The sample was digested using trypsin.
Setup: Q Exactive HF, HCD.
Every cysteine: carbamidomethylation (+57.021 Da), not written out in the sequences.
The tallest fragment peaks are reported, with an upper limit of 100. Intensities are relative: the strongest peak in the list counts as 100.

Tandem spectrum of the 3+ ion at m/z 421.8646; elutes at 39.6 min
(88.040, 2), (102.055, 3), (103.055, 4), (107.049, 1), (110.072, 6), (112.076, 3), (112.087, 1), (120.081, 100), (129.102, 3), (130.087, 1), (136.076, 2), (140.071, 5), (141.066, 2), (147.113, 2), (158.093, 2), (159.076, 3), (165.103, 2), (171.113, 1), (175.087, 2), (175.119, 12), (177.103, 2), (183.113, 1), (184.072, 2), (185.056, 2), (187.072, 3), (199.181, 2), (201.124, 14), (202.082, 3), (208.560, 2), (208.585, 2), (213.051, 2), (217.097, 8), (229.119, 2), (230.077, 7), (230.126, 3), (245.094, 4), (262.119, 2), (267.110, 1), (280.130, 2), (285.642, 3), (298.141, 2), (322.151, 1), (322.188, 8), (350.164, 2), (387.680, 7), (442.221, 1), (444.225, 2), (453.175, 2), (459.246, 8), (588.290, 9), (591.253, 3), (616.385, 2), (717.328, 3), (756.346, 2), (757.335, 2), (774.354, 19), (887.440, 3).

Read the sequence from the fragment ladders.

From precursor m/z 421.8646 and charge 3+, the neutral mass comes to 1262.572 Da.

The y-ion series, read from the C-terminus, with a start of 19.018 (water plus a proton):
y1 175.119: +156.101 = R
y2 322.188: +147.069 = F
y3 459.246: +137.058 = H
y4 588.290: +129.044 = E
y5 717.328: +129.038 = E
y6 774.354: +57.026 = G
y7 887.440: +113.086 = L/I
Beyond the last y ion, up to the whole peptide (MH+): 376.14 = an unassigned stretch

Partial sequence: {376.14}LGEEHFR. L is written for L/I.

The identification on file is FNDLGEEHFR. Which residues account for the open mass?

376.14: FND, 376.138 by calculation
Calculated mass 1262.568 Da; observed 1262.572 Da.

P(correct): 0.99
Matched peaks:
* 88.040 = immonium D
* 102.055 = immonium E
* 110.072 = immonium H
* 112.087 = immonium R-17
* 120.081 = immonium F
* 158.093 = y1-17
* 159.076 = int(GE-28)
* 171.113 = int(LG)
* 175.119 = y1
* 187.072 = int(GE)
* 201.124 = int(DL-28)
* 202.082 = int(ND-28)
* 229.119 = int(DL)
* 230.077 = int(ND)
* 230.126 = y3^2
* 245.094 = b2-17
* 262.119 = b2
* 267.110 = int(EH)
* 285.642 = y4-18^2
* 322.188 = y2
* 350.164 = y5-18^2
* 387.680 = y6^2
* 442.221 = y3-17
* 444.225 = y7^2
* 453.175 = int(GEEH)
* 459.246 = y3
* 588.290 = y4
* 717.328 = y5
* 756.346 = y6-18
* 774.354 = y6
* 887.440 = y7